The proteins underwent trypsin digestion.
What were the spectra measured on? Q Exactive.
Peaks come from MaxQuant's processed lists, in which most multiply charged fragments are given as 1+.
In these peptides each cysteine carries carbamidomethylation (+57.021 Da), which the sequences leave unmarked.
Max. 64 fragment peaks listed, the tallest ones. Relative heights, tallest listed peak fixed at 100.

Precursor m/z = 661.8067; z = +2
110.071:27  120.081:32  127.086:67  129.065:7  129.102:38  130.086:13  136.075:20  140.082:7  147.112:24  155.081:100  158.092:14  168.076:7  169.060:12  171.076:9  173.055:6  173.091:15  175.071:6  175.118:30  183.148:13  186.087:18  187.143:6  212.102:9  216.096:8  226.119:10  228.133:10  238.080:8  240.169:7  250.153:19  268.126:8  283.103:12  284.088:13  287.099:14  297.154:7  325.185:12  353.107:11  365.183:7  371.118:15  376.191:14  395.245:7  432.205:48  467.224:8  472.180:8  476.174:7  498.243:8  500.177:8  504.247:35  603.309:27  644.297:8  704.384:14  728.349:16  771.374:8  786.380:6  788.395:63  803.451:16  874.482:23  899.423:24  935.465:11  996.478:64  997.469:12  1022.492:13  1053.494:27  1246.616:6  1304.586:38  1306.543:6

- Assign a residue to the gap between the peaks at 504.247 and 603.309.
  The match is valine (V): gap 99.062, residue mass 99.068.

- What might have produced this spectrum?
  1. QGDSFGQVQSNR	99%

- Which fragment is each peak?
  788.395 -> y7; 504.247 -> y4; 120.081 -> imm. F; 175.118 -> y1; 603.309 -> y5; 186.087 -> b2; 371.118 -> b4-NH3; 376.191 -> y3; 158.092 -> a2; 284.088 -> b3-NH3; 1022.492 -> y9; 169.060 -> b2-NH3; 283.103 -> b3-H2O; 935.465 -> y8; 771.374 -> y7-NH3; 168.076 -> b2-H2O

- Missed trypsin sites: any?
  None present.